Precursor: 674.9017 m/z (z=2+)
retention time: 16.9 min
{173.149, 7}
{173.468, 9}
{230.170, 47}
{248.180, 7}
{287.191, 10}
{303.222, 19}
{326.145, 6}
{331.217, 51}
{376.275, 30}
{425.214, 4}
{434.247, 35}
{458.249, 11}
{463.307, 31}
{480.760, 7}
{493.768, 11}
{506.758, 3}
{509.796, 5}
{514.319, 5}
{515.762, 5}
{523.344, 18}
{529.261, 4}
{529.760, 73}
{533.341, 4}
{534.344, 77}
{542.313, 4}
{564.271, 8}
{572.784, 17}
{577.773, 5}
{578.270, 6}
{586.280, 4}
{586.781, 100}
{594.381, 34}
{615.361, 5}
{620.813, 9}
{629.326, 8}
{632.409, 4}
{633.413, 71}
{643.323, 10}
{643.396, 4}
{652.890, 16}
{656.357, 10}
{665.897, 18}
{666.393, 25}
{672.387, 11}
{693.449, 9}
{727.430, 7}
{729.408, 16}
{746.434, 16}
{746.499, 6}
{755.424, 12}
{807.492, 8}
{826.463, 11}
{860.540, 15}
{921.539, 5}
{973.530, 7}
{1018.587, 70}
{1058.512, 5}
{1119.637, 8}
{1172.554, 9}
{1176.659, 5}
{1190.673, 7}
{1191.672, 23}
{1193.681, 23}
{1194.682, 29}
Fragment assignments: 230.170: whole tag; 303.222: a1; 326.145: int. PNN; 331.217: b1; 376.275: y1; 425.214: int. PNNV; 509.796: y7++; 514.319: a3; 523.344: y2; 542.313: b3; 594.381: y3; 643.323: int. PNNVAF; 656.357: b4; 665.897: precursor-H2O++; 666.393: precursor-NH3++; 693.449: y4; 727.430: a5; 755.424: b5; 807.492: y5; 826.463: b6; 921.539: y6; 973.530: b7; 1018.587: y7
Call: (tmt)-TPNNVAFK(tmt), 99%
Chemical formula: C56[13C]8H103N13[15N]2O16 | Mass error: -2.1 ppm | Matched intensity: 36% | From protein: Mitochondrial outer membrane protein porin (CTHT_0063120, G0SEB1) | Observed mass: 1347.789 Da | Order not fixed by the main ion series: none

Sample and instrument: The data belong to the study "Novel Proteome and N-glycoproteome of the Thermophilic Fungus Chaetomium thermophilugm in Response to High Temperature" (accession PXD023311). The sample is from Thermochaetoides thermophila. Conditions of this sample: strain: CGMCC 3.17990; material: mycelium; medium: CCM medium; time: 3 days growth; temperature: 30, 50 and 55 °C mixed in one TMT set; fraction: 18. The protease here was trypsin. Peptides were fragmented with HCD and the spectra were recorded on Q Exactive Plus.